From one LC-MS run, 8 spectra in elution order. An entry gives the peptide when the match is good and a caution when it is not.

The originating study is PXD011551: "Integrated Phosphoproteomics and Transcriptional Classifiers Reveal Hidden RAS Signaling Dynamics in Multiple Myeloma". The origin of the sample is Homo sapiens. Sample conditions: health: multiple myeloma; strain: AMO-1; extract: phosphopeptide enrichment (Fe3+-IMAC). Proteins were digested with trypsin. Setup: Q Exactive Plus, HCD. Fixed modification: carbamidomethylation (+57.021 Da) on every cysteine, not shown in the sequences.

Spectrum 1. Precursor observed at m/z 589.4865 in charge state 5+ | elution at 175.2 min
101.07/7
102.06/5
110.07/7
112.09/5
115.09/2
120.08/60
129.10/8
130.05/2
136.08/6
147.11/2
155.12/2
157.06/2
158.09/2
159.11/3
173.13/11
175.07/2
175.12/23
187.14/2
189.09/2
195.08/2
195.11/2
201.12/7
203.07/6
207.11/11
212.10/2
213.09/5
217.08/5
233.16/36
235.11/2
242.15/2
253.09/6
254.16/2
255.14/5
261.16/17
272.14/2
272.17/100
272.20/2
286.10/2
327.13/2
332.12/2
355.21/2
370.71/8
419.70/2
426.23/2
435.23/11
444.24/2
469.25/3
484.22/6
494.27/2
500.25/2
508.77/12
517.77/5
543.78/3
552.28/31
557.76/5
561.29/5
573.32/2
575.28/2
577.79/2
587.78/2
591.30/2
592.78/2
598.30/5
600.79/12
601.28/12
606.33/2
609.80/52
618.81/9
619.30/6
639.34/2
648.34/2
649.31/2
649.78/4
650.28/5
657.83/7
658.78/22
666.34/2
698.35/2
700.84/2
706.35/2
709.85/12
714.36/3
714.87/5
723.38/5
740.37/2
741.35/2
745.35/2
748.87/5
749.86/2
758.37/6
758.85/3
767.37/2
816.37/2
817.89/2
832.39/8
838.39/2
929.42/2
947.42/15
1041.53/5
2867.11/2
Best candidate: LFLDHDKTLQTDSIDSFETQRT[+79.9663]PR [90%]; or LFLDHDKTLQTDSIDSFET[+79.9663]QRTPR [5%]
The site of the modification is ambiguous.
Modifications: phosphorylation on T22; Chemical formula: C124H196N35O46P; Explained intensity: 75%
Peak assignments for the first candidate:
imm. Q: 101.07
imm. E: 102.06
imm. H: 110.07
imm. R-17: 112.09
imm. F: 120.08
y1-17: 158.09
int. SI-28: 173.13
int. DS-28: 175.07
y1: 175.12
int. TD-28: 189.09
int. SI: 201.12
int. DS: 203.07
int. SF-28: 207.11
int. TD: 217.08
a2: 233.16
int. SF: 235.11
int. LQ: 242.15
int. DH: 253.09
y2-18: 254.16
y2-17: 255.14
b2: 261.16
y2: 272.17
y3-98: 355.21
y6-98^2: 370.71
y6^2: 419.70
b7-18^2: 426.23
b7^2: 435.23
y7^2: 484.22
y8-98^2: 508.77
y9-98^2: 552.28
y8^2: 557.76
y9^2: 601.28
b10^2: 606.33
y10-98^2: 609.80
b11-17^2: 648.34
y10-18^2: 649.78
y10-17^2: 650.28
y10^2: 658.78
y11-98^2: 666.34
y12-98^2: 709.85
b12^2: 714.36
b6: 741.35
b13-18^2: 748.87
y12^2: 758.85
y13-98^2: 767.37
y13^2: 816.37
y14-98^2: 817.89
y6: 838.39

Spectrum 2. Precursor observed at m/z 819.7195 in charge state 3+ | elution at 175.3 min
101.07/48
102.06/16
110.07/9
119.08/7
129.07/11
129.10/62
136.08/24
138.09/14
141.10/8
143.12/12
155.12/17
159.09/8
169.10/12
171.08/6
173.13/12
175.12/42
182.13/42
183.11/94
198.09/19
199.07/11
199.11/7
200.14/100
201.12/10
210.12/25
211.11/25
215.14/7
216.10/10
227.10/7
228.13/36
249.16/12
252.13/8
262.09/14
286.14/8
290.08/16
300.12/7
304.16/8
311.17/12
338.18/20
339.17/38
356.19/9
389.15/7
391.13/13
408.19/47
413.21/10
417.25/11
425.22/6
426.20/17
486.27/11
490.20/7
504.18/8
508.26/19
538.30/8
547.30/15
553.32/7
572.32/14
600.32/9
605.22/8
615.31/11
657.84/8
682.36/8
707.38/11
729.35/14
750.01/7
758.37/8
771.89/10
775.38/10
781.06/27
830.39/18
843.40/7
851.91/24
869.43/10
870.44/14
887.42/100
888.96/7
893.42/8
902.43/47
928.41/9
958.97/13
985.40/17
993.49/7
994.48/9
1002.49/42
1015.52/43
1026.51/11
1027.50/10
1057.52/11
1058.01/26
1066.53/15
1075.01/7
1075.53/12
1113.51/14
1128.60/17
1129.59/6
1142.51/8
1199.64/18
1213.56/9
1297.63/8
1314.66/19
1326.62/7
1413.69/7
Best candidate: QVQSLTCEVDALKGTNES[+79.9663]LER [99%]
Modifications: phosphorylation on S18; Chemical formula: C97H166N29O41PS; Explained intensity: 64%
Peak assignments:
a1: 101.07
imm. E: 102.06
int. SL-28: 173.13
y1: 175.12
int. SL-18: 183.11
int. QS-18: 198.09
a2: 200.14
int. SL: 201.12
b2-18: 210.12
b2-17: 211.11
int. LT: 215.14
int. QS: 216.10
b2: 228.13
int. TC: 262.09
int. VDA: 286.14
int. CE: 290.08
y2: 304.16
b3-18: 338.18
b3-17: 339.17
b3: 356.19
int. CEV: 389.15
int. TCE: 391.13
y3: 417.25
b4-18: 425.22
b4-17: 426.20
y4-98: 486.27
int. TCEV: 490.20
int. CEVD: 504.18
y9-98^2: 508.26
b5-18: 538.30
y11-98^2: 600.32
y5-98: 615.31
y12-98^2: 657.84
y13-98^2: 707.38
y6-98: 729.35
y14-98^2: 771.89
y7-98: 830.39
y15-98^2: 851.91
y8-98: 887.42
y16-98^2: 902.43
b8-18: 928.41
y17-98^2: 958.97
y8: 985.40
y18-98^2: 1002.49
y9-98: 1015.52
y19-98^2: 1066.53
y10-98: 1128.60
b10-18: 1142.51
y11-98: 1199.64
b11-18: 1213.56
y11: 1297.63
y12-98: 1314.66

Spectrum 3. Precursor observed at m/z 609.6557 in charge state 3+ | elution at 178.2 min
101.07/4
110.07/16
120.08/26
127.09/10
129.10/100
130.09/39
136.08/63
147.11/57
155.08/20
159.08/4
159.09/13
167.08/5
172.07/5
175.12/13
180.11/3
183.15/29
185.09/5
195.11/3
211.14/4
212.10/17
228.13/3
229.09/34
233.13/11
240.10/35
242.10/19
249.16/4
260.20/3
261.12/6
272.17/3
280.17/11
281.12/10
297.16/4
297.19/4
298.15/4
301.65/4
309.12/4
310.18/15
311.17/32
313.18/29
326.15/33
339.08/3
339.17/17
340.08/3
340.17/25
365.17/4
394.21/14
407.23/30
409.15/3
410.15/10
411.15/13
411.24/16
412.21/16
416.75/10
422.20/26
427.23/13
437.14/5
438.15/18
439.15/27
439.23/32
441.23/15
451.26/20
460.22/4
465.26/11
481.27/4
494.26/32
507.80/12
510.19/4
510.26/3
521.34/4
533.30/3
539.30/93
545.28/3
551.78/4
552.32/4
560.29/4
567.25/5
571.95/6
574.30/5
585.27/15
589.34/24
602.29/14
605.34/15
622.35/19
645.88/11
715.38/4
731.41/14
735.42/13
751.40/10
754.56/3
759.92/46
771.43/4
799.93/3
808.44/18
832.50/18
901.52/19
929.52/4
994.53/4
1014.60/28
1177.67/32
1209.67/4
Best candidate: IPGGNIYIS[+79.9663]PLKSPYK [99%]
Modifications: phosphorylation on S9; Chemical formula: C83H132N19O25P; Explained intensity: 58%
Peak assignments:
int. PG-28: 127.09
y1-18: 129.10
y1-17: 130.09
imm. Y: 136.08
y1: 147.11
int. PG: 155.08
int. SP-18: 167.08
int. GN: 172.07
a2: 183.15
int. SP: 185.09
b2: 211.14
int. PGG: 212.10
int. NI: 228.13
int. GGN: 229.09
int. PY-28: 233.13
int. PY: 261.12
y2: 310.18
int. PGGN: 326.15
y3: 407.23
a5: 411.24
y7^2: 416.75
b5-17: 422.20
b5: 439.23
y8-98^2: 451.26
y4: 494.26
y9-98^2: 507.80
b6: 552.32
y10-98^2: 589.34
int. PGGNIY: 602.29
y5-17: 605.34
y5: 622.35
y11-98^2: 645.88
b7: 715.38
y13-98^2: 731.41
y14-98^2: 759.92
y15-98^2: 808.44
y7: 832.50
y8-98: 901.52
b10-98: 994.53
y9-98: 1014.60
y10-98: 1177.67

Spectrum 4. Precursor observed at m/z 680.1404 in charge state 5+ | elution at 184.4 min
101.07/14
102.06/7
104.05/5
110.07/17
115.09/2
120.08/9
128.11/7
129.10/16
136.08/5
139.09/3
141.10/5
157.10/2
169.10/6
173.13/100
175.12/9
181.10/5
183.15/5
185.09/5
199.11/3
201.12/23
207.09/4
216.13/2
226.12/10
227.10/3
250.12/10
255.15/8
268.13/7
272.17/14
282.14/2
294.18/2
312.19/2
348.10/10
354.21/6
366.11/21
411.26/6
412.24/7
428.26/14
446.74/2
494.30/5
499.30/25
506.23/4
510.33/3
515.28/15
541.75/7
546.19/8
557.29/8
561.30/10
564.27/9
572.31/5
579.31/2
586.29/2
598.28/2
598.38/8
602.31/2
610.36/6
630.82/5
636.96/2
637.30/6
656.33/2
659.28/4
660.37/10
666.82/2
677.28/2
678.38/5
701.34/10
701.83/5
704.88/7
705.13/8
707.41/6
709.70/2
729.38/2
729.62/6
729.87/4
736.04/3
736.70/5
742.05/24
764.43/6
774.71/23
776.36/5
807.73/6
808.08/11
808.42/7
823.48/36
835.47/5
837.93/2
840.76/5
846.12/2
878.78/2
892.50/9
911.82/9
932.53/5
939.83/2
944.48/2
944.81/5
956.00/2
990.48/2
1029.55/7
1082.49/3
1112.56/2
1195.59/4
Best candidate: TVPST[+79.9663]PTLVVPHRTDGFAEAIHS[+79.9663]PQVAGVPR [55%]; or TVPS[+79.9663]TPTLVVPHRTDGFAEAIHS[+79.9663]PQVAGVPR [20%]; or TVPSTPT[+79.9663]LVVPHRTDGFAEAIHS[+79.9663]PQVAGVPR [10%]
The site of the modification is ambiguous.
Peak assignments for the first candidate:
imm. Q: 101.07
imm. E: 102.06
imm. H: 110.07
imm. F: 120.08
int. GV-28: 129.10
int. GV: 157.10
a2: 173.13
y1: 175.12
int. PT-18: 181.10
int. PS: 185.09
int. PT: 199.11
b2: 201.12
int. PQ: 226.12
y2-17: 255.15
y2: 272.17
int. PTL-18: 294.18
int. PTL: 312.19
int. PST[+79.9663]-18: 348.10
y3-17: 354.21
int. PST[+79.9663]: 366.11
int. PTLV: 411.26
y8^2: 412.24
y4: 428.26
y5: 499.30
int. PTLVV: 510.33
y10-98^2: 515.28
y10^2: 564.27
y12^2: 656.33
y21^3: 774.71
y22^3: 807.73
y8: 823.48
y23^3: 840.76
y9-98: 892.50
y26^3: 944.48
y26^3 iso1: 944.81
y9: 990.48
y10-98: 1029.55
b22-17^2: 1195.59

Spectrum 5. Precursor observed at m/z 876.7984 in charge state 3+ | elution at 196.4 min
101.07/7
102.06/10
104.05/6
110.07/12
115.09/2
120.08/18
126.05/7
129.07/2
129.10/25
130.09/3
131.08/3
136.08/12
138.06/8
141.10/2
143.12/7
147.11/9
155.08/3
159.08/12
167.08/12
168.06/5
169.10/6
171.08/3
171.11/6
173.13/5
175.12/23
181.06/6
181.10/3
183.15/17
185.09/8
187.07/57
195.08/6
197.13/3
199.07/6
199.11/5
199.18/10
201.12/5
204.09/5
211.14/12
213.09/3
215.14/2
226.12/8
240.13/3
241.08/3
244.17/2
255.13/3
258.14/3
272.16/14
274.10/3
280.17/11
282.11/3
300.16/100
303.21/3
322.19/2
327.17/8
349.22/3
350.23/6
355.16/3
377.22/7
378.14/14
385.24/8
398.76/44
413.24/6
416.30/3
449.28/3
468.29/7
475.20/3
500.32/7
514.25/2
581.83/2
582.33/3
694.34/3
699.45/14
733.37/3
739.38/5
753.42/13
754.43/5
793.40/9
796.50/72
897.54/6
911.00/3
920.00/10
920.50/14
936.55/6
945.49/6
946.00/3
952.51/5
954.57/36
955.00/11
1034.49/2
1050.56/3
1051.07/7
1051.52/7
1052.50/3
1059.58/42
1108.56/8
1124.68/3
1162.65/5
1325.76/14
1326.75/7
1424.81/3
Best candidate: GELIPIS[+79.9663]PSTEVGGSGIGTPPSVLKR [90%]; or GELIPISPS[+79.9663]TEVGGSGIGTPPSVLKR [5%]
The site of the modification is ambiguous.
Modifications: phosphorylation on S7; Chemical formula: C112H191N30O40P; Explained intensity: 63%
Peak assignments for the first candidate:
imm. E: 102.06
int. GI-28: 143.12
a2: 159.08
int. PS-18: 167.08
int. GI: 171.11
y1: 175.12
int. TP-18: 181.10
int. IP-28: 183.15
int. PS: 185.09
b2: 187.07
int. TP: 199.11
int. IP: 211.14
int. SGI-18: 240.13
int. SGI: 258.14
a3: 272.16
b3: 300.16
y2: 303.21
y6^2: 350.23
int. PIS[+79.9663]: 378.14
a4: 385.24
y7^2: 398.76
b4: 413.24
y3: 416.30
y8^2: 449.28
int. PIS[+79.9663]P: 475.20
int. PSTEV: 514.25
y6: 699.45
y7: 796.50
y8: 897.54
y19-18^2: 911.00
y19^2: 920.00
y19^2 iso1: 920.50
y9: 954.57
y21-17^2: 1051.52
y22-98^2: 1059.58
y22^2: 1108.56
y11: 1124.68
y14: 1325.76
y15: 1424.81

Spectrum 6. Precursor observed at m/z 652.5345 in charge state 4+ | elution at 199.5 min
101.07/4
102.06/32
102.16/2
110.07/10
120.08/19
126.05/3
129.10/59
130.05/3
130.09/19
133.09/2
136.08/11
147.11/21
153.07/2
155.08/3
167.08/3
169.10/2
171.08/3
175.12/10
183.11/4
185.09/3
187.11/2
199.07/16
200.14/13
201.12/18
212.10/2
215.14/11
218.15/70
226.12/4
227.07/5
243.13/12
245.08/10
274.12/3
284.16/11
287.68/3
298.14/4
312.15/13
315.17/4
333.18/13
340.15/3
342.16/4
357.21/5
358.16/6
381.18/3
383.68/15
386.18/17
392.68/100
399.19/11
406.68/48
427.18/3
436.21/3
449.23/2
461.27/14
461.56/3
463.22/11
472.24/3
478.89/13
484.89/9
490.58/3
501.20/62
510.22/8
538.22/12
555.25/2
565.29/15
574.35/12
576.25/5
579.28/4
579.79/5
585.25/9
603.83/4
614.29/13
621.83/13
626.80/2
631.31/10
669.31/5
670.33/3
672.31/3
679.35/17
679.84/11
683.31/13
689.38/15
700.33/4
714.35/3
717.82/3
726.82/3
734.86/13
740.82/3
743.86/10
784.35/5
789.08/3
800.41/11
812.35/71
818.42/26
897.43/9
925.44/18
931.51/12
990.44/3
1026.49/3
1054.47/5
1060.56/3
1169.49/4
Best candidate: RNDDIS[+79.9663]ELEDLS[+79.9663]ELEDLKDAK [99%]
Modifications: phosphorylation on S6 and phosphorylation on S12; Chemical formula: C101H169N27O49P2; Explained intensity: 63%
Peak assignments:
imm. E: 102.06
y1-18: 129.10
y1-17: 130.09
y1: 147.11
y2-18: 200.14
y2-17: 201.12
int. EL-28: 215.14
y2: 218.15
int. ED-18: 227.07
int. EL: 243.13
int. ED: 245.08
y5^2: 287.68
y3-18: 315.17
y3: 333.18
int. LED-18: 340.15
b6-98^2: 342.16
int. DLK: 357.21
int. LED: 358.16
b3: 386.18
b7-98^2: 406.68
y4: 461.27
b8-98^2: 463.22
int. DLKD: 472.24
b4: 501.20
y10-98^2: 565.29
y5: 574.35
b10-98^2: 585.25
b5: 614.29
y11-98^2: 621.83
y12-98^2: 679.35
b6-98: 683.31
y6: 689.38
y13-98^2: 743.86
y13-17^2: 784.35
y7-18: 800.41
b7-98: 812.35
y7: 818.42
b8-98: 925.44
y8: 931.51
b9-98: 1054.47
y9: 1060.56
b10-98: 1169.49

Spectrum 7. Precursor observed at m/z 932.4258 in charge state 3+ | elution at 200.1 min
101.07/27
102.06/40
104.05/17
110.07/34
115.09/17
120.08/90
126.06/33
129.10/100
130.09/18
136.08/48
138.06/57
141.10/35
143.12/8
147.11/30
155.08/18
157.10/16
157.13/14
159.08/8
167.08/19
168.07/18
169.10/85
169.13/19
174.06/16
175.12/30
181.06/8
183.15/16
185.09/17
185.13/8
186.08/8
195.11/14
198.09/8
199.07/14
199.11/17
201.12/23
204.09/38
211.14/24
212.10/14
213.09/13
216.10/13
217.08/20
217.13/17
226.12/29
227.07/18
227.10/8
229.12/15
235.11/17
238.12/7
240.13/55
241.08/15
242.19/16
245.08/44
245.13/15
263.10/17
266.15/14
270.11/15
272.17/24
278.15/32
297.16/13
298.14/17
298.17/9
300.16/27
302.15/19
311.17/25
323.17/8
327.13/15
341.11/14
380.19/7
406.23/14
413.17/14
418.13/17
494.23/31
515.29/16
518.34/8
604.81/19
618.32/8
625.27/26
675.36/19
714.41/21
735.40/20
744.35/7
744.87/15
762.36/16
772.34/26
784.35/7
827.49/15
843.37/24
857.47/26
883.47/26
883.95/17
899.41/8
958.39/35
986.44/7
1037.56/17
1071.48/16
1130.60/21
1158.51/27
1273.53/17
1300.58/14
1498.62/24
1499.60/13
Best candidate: LKASSQVLSESPS[+79.9663]QDSLDAFMSEMK [75%]; or LKASSQVLSES[+79.9663]PSQDSLDAFMSEMK [15%]; or LKASSQVLS[+79.9663]ESPSQDSLDAFMSEMK [5%]
The site of the modification is ambiguous.
Peak assignments for the first candidate:
imm. Q: 101.07
imm. E: 102.06
imm. M: 104.05
imm. F: 120.08
y1-18: 129.10
y1-17: 130.09
y1: 147.11
b2: 242.19
y2: 278.15
int. LDA: 300.16
y4: 494.23
y5: 625.27
b7: 714.41
y6: 772.34
y14-98^2: 784.35
b8: 827.49
y7: 843.37
y8: 958.39
y9: 1071.48
b11: 1130.60
y10: 1158.51
y11: 1273.53

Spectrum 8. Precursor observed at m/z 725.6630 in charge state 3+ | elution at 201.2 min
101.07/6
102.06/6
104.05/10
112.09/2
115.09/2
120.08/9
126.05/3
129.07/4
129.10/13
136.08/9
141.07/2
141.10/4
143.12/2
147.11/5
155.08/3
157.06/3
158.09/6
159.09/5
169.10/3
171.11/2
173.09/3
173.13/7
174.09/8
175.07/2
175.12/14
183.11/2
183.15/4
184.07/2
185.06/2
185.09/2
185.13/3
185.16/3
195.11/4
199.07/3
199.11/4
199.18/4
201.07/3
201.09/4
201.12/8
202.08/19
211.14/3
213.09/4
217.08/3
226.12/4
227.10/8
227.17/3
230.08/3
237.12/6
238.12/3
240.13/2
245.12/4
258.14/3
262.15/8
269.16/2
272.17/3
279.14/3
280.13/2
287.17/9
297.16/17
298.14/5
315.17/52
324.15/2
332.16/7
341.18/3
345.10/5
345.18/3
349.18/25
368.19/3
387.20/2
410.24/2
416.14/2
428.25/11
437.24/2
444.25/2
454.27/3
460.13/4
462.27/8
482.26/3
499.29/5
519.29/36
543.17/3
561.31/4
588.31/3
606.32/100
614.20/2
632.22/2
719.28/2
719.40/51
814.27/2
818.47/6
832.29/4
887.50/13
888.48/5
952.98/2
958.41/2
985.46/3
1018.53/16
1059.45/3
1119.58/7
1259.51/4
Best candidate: NSLLAGGDDDTMS[+79.9663]VISGISSR [99%]
Modifications: phosphorylation on S13; Chemical formula: C84H144N25O38PS; Explained intensity: 75%
Peak assignments:
int. AG-28: 101.07
imm. M: 104.05
imm. R-17: 112.09
int. AG: 129.07
int. GI-28: 143.12
int. SS-18: 157.06
y1-17: 158.09
int. GI: 171.11
int. SL-28: 173.13
a2: 174.09
int. SS: 175.07
y1: 175.12
int. SL-18: 183.11
b2-18: 184.07
b2-17: 185.06
int. LA: 185.13
int. DT-18: 199.07
int. LL-28: 199.18
int. SL: 201.12
b2: 202.08
int. DT: 217.08
int. LL: 227.17
int. GGD: 230.08
int. ISG-18: 240.13
y2-17: 245.12
int. ISG: 258.14
y2: 262.15
a3: 287.17
b3-18: 297.16
b3-17: 298.14
b3: 315.17
y3-17: 332.16
int. GGDD: 345.10
int. SGIS: 345.18
y3: 349.18
b4-18: 410.24
b4: 428.25
y4: 462.27
b5-17: 482.26
b5: 499.29
y5: 519.29
y6-18: 588.31
y6: 606.32
y7: 719.40
y8: 818.47
y9-98: 887.50
b10: 958.41
y10-98: 1018.53
b11: 1059.45
y11-98: 1119.58
b13-98: 1259.51